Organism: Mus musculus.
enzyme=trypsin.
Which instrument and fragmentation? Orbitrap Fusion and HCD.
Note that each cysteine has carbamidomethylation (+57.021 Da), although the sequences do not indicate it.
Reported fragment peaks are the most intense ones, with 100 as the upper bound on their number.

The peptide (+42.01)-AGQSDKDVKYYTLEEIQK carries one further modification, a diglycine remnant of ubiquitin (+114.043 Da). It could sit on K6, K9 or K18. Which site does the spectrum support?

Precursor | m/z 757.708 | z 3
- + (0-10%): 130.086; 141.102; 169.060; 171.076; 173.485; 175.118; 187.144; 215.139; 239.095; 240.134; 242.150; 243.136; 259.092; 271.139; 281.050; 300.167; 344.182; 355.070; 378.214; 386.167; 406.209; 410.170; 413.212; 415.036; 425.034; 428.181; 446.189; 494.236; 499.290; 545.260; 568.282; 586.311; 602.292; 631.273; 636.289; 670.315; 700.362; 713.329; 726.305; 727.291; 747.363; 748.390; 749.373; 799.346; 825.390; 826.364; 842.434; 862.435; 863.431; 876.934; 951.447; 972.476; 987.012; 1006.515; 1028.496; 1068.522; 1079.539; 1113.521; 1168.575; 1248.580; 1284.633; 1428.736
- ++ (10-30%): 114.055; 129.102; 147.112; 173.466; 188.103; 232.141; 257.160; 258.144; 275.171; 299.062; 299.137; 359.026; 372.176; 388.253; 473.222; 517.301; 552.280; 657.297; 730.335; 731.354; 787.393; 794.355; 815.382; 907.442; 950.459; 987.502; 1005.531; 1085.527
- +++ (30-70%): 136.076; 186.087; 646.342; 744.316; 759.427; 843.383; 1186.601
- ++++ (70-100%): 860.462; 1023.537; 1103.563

It is K9, and not K6, that fits b7 at 744.316, b8 at 843.383 and y10 at 1428.736. What is seen for y7 at 860.462, y8 at 1023.537 and y9 at 1186.601 fits K9 and does not fit K18. The answer is K9, corresponding to (+42.01)-AGQSDKDVK(+114.04)YYTLEEIQK.

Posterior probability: 99%
Peak identities:
114.06	b1
129.10	y1-H2O
130.09	y1-NH3
136.08	imm(Y)
147.11	y1
171.08	b2
186.09	internal GQ
187.14	internal TL-CO
215.14	internal TL
242.15	internal IQ
243.14	internal LE
257.16	y2-H2O
258.14	y2-NH3
259.09	internal EE
271.14	a3
275.17	y2
299.14	b3
344.18	internal TLE
372.18	internal LEE
378.21	internal K(+114.04)Y-CO
386.17	b4
388.25	y3
406.21	internal K(+114.04)Y
410.17	internal YYT-H2O
428.18	internal YYT
446.19	internal SDKD
473.22	internal TLEE
499.29	y4-H2O
517.30	y4
646.34	y5
726.31	b7-H2O
727.29	b7-NH3
744.32	b7
759.43	y6
826.36	b8-NH3
843.38	b8
860.46	y7
987.01	y15++
1005.53	y8-H2O
1006.52	y8-NH3
1023.54	y8
1079.54	y17++
1085.53	b9
1168.58	y9-H2O
1186.60	y9
1248.58	b10
1428.74	y10